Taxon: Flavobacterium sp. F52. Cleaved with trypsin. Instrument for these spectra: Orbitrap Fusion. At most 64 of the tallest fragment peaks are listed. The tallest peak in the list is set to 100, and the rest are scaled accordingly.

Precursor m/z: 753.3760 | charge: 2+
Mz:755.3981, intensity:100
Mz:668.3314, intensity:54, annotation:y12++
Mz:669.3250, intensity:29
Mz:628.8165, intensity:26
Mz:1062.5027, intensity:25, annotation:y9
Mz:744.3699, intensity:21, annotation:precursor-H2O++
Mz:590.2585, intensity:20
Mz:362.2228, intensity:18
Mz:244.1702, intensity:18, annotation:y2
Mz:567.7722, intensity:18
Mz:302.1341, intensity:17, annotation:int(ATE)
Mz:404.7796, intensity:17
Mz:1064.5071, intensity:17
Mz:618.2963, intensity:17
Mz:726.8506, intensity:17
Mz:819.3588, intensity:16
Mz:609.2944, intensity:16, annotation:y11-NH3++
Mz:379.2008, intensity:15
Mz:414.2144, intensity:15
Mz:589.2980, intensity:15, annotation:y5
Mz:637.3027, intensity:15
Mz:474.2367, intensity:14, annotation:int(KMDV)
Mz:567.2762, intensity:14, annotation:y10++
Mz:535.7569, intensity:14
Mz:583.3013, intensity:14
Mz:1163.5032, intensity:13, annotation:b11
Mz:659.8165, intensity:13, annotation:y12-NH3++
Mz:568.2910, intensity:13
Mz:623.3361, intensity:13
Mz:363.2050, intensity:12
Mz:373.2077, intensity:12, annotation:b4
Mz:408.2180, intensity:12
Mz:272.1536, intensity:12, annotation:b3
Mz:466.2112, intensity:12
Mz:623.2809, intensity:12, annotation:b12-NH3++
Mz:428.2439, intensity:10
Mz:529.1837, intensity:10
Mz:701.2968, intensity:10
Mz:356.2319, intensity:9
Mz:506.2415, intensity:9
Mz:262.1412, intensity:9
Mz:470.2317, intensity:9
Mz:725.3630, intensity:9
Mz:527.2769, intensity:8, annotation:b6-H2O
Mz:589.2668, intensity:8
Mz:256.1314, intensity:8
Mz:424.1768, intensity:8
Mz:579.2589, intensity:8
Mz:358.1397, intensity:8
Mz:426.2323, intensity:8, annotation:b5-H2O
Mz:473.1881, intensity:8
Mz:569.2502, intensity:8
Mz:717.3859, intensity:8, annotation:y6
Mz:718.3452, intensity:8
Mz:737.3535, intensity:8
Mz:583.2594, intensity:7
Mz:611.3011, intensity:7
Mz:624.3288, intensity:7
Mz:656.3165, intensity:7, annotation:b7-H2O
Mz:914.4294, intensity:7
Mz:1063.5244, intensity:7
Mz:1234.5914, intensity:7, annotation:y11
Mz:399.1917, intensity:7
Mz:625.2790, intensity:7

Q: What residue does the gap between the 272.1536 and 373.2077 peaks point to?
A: The observed gap, 101.0541, agrees with the residue mass of threonine (T), 101.0477.

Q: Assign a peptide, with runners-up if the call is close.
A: GITTATEDKMDVPK, probability 99%